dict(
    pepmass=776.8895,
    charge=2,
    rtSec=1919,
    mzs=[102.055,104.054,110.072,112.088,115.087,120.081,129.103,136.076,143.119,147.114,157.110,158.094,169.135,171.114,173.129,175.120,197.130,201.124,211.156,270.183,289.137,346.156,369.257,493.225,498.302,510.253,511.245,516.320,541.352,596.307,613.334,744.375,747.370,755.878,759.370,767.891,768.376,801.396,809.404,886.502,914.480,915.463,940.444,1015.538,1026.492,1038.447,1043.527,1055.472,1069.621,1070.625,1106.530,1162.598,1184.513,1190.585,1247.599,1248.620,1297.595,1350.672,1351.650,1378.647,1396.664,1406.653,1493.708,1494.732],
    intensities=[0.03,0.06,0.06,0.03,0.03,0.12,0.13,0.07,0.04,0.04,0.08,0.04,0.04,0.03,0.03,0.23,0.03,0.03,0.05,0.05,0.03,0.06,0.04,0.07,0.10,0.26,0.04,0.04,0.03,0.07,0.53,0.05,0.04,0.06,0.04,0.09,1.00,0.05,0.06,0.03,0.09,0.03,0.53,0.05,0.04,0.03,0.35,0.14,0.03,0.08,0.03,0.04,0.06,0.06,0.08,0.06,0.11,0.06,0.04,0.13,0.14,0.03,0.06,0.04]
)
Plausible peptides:
1) RVLEDMGLEFGMR - 0.99
Modifications: none | Formula: C66H109N19O20S2 | Precursor mass error: +6.9 ppm | Backbone bonds with an ion: 12 of 12 | Protein: DNA-directed RNA polymerase subunit alpha (rpoA, A0A4P6HMG9) | Location: 315-327
Fragment matches:
imm(E): 102.055
imm(M): 104.054
imm(R-NH3): 112.088
imm(F): 120.081
int GL-CO: 143.119
y_1-H2O: 157.110
y_1-NH3: 158.094
int GL: 171.114
y_1: 175.120
y_2-NH3: 289.137
y_3-NH3: 346.156
b_3: 369.257
y_4-NH3: 493.225
b_4: 498.302
y_4: 510.253
b_5-NH3: 596.307
b_5: 613.334
b_6: 744.375
p-H2O++: 767.891
p-NH3++: 768.376
b_7: 801.396
y_7: 809.404
b_8: 914.480
y_8: 940.444
b_9-NH3: 1026.492
y_9-NH3: 1038.447
b_9: 1043.527
y_9: 1055.472
a_10: 1162.598
y_10: 1184.513
b_10: 1190.585
b_11: 1247.599
y_11: 1297.595
b_12: 1378.647
y_12: 1396.664

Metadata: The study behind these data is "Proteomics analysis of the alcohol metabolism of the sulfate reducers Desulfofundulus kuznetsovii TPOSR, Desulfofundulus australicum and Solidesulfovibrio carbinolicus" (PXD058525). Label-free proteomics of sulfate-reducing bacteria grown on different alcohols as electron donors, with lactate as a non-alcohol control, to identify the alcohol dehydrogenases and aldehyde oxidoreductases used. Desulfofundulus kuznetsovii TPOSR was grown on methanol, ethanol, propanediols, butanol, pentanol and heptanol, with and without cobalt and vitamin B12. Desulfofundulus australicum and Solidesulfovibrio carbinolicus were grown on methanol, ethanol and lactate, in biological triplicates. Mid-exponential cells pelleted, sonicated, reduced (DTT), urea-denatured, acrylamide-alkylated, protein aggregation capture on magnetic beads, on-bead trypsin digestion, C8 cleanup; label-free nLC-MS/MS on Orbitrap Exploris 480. The sample: material: cells; genotype: wild type; treatment: electron donor: methanol; dose: 20 mM; medium: sulfate basal medium with cobalt and vitamin B12; time: mid-exponential phase. Digestion enzyme: trypsin. MS/MS on Orbitrap Exploris 480, fragmentation by HCD.